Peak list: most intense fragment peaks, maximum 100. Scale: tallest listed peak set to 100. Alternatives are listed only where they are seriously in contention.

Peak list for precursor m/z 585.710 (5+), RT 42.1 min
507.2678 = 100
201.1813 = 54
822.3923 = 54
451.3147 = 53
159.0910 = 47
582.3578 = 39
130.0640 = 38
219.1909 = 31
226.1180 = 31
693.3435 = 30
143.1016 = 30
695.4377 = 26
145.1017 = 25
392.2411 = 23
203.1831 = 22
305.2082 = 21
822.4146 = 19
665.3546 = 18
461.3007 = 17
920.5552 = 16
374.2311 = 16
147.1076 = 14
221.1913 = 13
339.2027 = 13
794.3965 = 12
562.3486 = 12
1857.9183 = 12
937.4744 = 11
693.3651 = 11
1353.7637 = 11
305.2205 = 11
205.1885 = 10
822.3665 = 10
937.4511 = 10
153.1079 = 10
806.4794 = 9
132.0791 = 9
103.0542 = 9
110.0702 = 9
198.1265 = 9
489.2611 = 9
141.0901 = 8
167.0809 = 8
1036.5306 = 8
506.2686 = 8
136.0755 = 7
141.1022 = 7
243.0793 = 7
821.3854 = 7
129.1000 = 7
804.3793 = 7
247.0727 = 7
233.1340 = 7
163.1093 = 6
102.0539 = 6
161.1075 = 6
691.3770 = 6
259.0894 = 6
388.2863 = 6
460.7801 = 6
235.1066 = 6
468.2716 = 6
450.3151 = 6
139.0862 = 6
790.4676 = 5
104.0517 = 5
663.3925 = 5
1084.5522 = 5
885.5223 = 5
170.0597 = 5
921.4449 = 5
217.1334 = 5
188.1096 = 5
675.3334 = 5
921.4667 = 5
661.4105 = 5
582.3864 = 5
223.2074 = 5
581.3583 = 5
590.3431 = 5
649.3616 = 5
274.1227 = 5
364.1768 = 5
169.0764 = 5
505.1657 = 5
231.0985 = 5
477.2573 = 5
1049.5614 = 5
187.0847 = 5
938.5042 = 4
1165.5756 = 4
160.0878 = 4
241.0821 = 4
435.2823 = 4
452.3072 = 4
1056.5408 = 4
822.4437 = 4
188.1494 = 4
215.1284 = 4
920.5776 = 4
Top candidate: (itraq8)-SDWEVK(itraq8)EEMDFPQLMK(itraq8)
Conf.: firm, 99%
Modifications: an iTRAQ 8-plex tag on the N-terminus, an iTRAQ 8-plex tag on K6 and an iTRAQ 8-plex tag on K16; Matched intensity: 41%; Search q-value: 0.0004; From protein: Eukaryotic translation initiation factor 3 subunit D (Eif3d, O70194); Residues: 166-181; Organism: Mus musculus; Precursor neutral mass: 2923.514 Da; Order taken from the database: E7-D10, P12-Q13
Assigned peaks: imm. E at 102.0539; imm. M at 104.0517; imm. W at 159.0910; internal PQL at 339.2027; b1 at 392.2411; y1 at 451.3147; y5 2+ at 460.7801; b2-H2O at 489.2611; b2 at 507.2678; y2 at 582.3578; a3 at 665.3546; b3-H2O at 675.3334; b3 at 693.3435; y3 at 695.4377; a4 at 794.3965; b4-H2O at 804.3793; y4-NH3 at 806.4794; b4 at 822.3923; y5 at 920.5552; b5 at 921.4667; b6 at 1353.7637; b10 at 1857.9183

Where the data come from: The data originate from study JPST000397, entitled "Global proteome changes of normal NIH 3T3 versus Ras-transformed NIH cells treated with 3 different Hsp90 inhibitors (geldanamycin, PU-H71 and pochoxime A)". Origin (species): Mus musculus. Sample details: material: cultured fibroblast cells; time: 24 h treatment; medium: DMEM with 10% fetal bovine serum; mixed in run: normal NIH-3T3 and Ras-transformed NIH-3T3 cells treated with vehicle (DMSO), geldanamycin, PU-H71 or pochoxime A. The proteins underwent trypsin digestion. For these measurements the instrument was TripleTOF 5600.